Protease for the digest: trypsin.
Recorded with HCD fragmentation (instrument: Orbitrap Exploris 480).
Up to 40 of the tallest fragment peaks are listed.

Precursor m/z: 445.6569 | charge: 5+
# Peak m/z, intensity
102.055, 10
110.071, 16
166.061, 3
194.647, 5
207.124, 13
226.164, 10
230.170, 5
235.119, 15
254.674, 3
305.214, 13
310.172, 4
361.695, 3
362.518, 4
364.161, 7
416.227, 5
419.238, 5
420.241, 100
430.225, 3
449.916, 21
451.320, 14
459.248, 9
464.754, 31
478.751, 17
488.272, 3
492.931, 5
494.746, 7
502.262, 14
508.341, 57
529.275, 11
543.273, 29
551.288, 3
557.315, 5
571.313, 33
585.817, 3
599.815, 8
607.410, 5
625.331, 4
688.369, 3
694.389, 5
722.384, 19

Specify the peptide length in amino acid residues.
The peptide is 14 residues long.

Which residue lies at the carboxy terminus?
Lysine (K)

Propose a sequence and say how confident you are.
{"[TMTpro]-DPPHRPHPHELVGK[TMTpro]": 0.99}

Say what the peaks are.
451.320  y(1)
226.164  y(1) 2+
508.341  y(2)
254.674  y(2) 2+
607.410  y(3)
420.241  b(1)
571.313  b(7) 2+
688.369  b(9) 2+
459.248  b(9) 3+
502.262  b(10) 3+
207.124  int. PH-CO
235.119  int. PH
364.161  int. PHE
488.272  int. PPHR
625.331  int. PHRPH
722.384  int. PPHRPH
102.055  imm. E
110.071  imm. H
305.214  whole tag

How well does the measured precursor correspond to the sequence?
The computed m/z is 445.6577; the error is therefore -1.8 ppm.

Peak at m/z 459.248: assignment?
m/z 459.248 is due to b(9) 3+, that is, the first 9 residues (DPPHRPHPH), charge 3+.